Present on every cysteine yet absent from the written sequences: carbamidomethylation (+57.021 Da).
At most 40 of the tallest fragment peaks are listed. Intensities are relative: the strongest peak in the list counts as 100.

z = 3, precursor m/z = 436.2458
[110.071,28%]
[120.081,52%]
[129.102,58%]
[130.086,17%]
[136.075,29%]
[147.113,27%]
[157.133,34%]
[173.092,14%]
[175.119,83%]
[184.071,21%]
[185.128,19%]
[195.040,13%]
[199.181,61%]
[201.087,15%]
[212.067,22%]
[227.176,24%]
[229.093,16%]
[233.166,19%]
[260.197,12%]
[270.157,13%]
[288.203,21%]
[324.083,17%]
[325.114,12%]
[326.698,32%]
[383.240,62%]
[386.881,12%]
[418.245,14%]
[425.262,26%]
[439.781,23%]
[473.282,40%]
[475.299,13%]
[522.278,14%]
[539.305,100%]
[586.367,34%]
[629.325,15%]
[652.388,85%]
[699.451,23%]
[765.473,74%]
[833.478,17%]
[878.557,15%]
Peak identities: 175.119 y1 +R, 288.203 y2 +L, 425.262 y3 +H, 539.305 y4 +N, 270.157 y4(2+), 652.388 y5 +I, 326.698 y5(2+), 765.473 y6 +L, 383.240 y6(2+), 878.557 y7 +I, 439.781 y7(2+), 475.299 y8(2+) +A, 229.093 b2 +NN, 522.278 y4-17, 212.067 b2-17, 157.133 int. AI-28, 173.092 int. EA-28, 185.128 int. AI, 199.181 int. IL-28, 201.087 int. EA, 227.176 int. IL, 110.071 immonium H
Best match: NNEAILINHLR
Confidence: 0.99
Other contenders: nothing close
PTMs: none
Monoisotopic mass: 1305.7153 Da
Error: +0.2 ppm
Intensity explained: 65%
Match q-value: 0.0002
Neutral mass: 1305.716 Da
Peptide ends: one end was not made by the enzyme

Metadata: Proteins were cut into peptides with trypsin. Instrument used: Orbitrap Exploris 480. Fragmentation used: HCD.